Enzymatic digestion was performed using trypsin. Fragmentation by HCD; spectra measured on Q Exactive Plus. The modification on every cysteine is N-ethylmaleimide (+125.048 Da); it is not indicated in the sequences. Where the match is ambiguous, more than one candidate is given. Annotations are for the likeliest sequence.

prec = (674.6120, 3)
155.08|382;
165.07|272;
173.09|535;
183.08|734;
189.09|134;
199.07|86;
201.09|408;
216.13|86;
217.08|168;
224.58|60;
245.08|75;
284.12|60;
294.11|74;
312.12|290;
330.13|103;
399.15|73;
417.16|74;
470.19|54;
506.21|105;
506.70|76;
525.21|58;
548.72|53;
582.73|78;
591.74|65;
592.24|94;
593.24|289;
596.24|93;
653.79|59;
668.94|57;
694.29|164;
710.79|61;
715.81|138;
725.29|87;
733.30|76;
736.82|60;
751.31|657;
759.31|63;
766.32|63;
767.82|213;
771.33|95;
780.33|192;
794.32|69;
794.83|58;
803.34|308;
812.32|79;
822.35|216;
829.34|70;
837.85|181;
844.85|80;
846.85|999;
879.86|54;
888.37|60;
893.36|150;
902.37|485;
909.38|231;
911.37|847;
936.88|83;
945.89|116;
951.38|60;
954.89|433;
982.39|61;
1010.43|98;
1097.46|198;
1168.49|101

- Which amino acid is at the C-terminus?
  It is aspartate (D).

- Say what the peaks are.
  m/z 846.85: y17²⁺
m/z 911.37: y18²⁺
m/z 183.08: b2-H2O
m/z 751.31: y7
m/z 173.09: a2
m/z 902.37: y18-H2O²⁺
m/z 954.89: y19²⁺
m/z 201.09: b2
m/z 803.34: y16²⁺
m/z 312.12: b3-H2O
m/z 593.24: y5
m/z 909.38: y9
m/z 822.35: y8
m/z 767.82: y15²⁺
m/z 1097.46: y11
m/z 837.85: y17-H2O²⁺
m/z 217.08: int SE
m/z 694.29: y6
m/z 189.09: int ST
m/z 945.89: y19-H2O²⁺
m/z 506.21: y4
m/z 330.13: b3
m/z 1168.49: y12
m/z 1010.43: y10
m/z 592.24: b12-H2O²⁺+i
m/z 216.13: int SK
m/z 199.07: int SE-H2O
m/z 506.70: b10²⁺
m/z 733.30: y7-H2O
m/z 245.08: y2-H2O
m/z 417.16: b4
m/z 399.15: b4-H2O
m/z 591.74: b12-H2O²⁺
m/z 759.31: y15-NH3²⁺
m/z 710.79: y14²⁺
m/z 668.94: p-NH3³⁺
m/z 470.19: b5-H2O

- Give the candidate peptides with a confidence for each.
  [Acetyl]-ASESANDHASTSAGTSKDED, high, 85% or none of these, very low, 15%